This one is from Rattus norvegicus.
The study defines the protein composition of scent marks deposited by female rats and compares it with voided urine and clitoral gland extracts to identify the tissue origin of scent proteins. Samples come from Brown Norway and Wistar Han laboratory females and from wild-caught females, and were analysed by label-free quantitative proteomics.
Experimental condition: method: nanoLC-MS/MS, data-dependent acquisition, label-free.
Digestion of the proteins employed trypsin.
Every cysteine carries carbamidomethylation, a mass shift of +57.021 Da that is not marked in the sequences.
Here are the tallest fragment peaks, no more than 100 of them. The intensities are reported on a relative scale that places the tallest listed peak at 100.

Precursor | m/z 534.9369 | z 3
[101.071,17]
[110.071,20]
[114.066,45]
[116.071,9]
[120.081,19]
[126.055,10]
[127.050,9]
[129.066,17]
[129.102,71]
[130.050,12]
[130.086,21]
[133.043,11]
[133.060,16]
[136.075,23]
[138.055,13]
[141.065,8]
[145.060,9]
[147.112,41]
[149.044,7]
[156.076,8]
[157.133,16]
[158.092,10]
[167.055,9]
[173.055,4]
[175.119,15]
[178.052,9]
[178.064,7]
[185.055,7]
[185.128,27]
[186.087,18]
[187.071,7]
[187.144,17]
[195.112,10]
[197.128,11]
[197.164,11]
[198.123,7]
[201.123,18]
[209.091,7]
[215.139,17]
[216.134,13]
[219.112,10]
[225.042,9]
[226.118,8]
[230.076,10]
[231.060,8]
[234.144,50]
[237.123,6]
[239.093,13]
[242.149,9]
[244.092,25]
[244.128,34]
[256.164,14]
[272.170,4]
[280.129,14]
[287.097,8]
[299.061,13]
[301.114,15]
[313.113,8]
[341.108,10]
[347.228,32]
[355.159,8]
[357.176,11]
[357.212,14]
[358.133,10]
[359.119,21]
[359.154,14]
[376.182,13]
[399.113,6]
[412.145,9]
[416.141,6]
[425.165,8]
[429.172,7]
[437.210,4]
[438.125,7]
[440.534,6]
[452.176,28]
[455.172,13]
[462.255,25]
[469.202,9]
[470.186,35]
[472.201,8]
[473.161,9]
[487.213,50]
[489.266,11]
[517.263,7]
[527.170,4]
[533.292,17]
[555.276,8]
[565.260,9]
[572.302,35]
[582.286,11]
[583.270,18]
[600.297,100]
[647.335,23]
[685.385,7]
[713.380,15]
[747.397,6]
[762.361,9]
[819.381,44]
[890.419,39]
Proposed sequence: KDDQILAGDNADLSK
Confidence: confident, 99%
Modifications: none; Formula: C66H111N19O27; Calculated mass: 1601.7897 Da; Precursor mass error: -0.5 ppm; Bonds covered: 13 of 14; Organism: Rattus norvegicus
Annotated peaks: Q immonium at 101.071, y1-H2O at 129.102, y1-NH3 at 130.086, y1 at 147.112, a2 at 216.134, b2-H2O at 226.118, y2 at 234.144, int LAG at 242.149, int AGD at 244.092, b2 at 244.128, int GDN at 287.097, int DNA at 301.114, y3 at 347.228, int DQI at 357.176, int AGDN at 358.133, int DDQ at 359.119, b3 at 359.154, int DNAD at 416.141, y4 at 462.255, b4-H2O at 469.202, b4-NH3 at 470.186, int DDQI at 472.201, b4 at 487.213, y5 at 533.292, a5 at 572.302, b5-H2O at 582.286, b5-NH3 at 583.270, b5 at 600.297, y6 at 647.335, a6 at 685.385, b6 at 713.380, y7 at 762.361, y8 at 819.381, y9 at 890.419